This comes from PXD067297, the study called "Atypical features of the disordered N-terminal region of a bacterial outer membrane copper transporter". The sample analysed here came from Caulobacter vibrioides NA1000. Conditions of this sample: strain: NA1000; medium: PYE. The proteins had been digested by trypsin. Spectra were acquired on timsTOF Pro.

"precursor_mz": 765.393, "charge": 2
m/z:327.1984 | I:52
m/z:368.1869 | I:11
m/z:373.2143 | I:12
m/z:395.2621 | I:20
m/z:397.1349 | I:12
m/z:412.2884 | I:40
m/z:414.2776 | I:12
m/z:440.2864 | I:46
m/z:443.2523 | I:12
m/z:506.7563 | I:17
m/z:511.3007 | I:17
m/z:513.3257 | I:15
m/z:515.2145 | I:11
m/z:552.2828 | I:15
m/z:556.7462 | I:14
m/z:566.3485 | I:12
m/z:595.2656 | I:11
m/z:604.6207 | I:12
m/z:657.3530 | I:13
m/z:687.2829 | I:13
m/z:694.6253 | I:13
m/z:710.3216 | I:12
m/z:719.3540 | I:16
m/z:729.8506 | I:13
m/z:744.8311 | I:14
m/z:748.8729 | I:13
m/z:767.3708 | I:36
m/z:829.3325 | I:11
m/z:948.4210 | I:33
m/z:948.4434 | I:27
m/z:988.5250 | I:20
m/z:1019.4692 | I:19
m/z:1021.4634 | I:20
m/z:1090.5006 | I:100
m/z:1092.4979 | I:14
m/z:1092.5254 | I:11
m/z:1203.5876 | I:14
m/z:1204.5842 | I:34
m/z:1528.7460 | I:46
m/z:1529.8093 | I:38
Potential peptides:
  LNVIAANDLSDGAEK 0.90
Calculated mass: 1528.7733 Da
Share of listed intensity explained: 37%
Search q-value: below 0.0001
Source protein: Succinate--CoA ligase [ADP-forming] subunit beta (sucC, B8GYZ1)
Position in protein: 376-390
Measured neutral mass: 1528.771 Da
Fragment annotation:
m/z:327.1984 | I:52 | assignment:b3
m/z:368.1869 | I:11 | assignment:none
m/z:373.2143 | I:12 | assignment:none
m/z:395.2621 | I:20 | assignment:none
m/z:397.1349 | I:12 | assignment:none
m/z:412.2884 | I:40 | assignment:a4
m/z:414.2776 | I:12 | assignment:none
m/z:440.2864 | I:46 | assignment:b4
m/z:443.2523 | I:12 | assignment:none
m/z:506.7563 | I:17 | assignment:none
m/z:511.3007 | I:17 | assignment:none
m/z:513.3257 | I:15 | assignment:none
m/z:515.2145 | I:11 | assignment:none
m/z:552.2828 | I:15 | assignment:none
m/z:556.7462 | I:14 | assignment:none
m/z:566.3485 | I:12 | assignment:none
m/z:595.2656 | I:11 | assignment:none
m/z:604.6207 | I:12 | assignment:none
m/z:657.3530 | I:13 | assignment:none
m/z:687.2829 | I:13 | assignment:none
m/z:694.6253 | I:13 | assignment:none
m/z:710.3216 | I:12 | assignment:none
m/z:719.3540 | I:16 | assignment:y7
m/z:729.8506 | I:13 | assignment:none
m/z:744.8311 | I:14 | assignment:none
m/z:748.8729 | I:13 | assignment:none
m/z:767.3708 | I:36 | assignment:none
m/z:829.3325 | I:11 | assignment:none
m/z:948.4210 | I:33 | assignment:y9
m/z:948.4434 | I:27 | assignment:none
m/z:988.5250 | I:20 | assignment:none
m/z:1019.4692 | I:19 | assignment:y10
m/z:1021.4634 | I:20 | assignment:none
m/z:1090.5006 | I:100 | assignment:y11
m/z:1092.4979 | I:14 | assignment:none
m/z:1092.5254 | I:11 | assignment:none
m/z:1203.5876 | I:14 | assignment:y12
m/z:1204.5842 | I:34 | assignment:none
m/z:1528.7460 | I:46 | assignment:none
m/z:1529.8093 | I:38 | assignment:none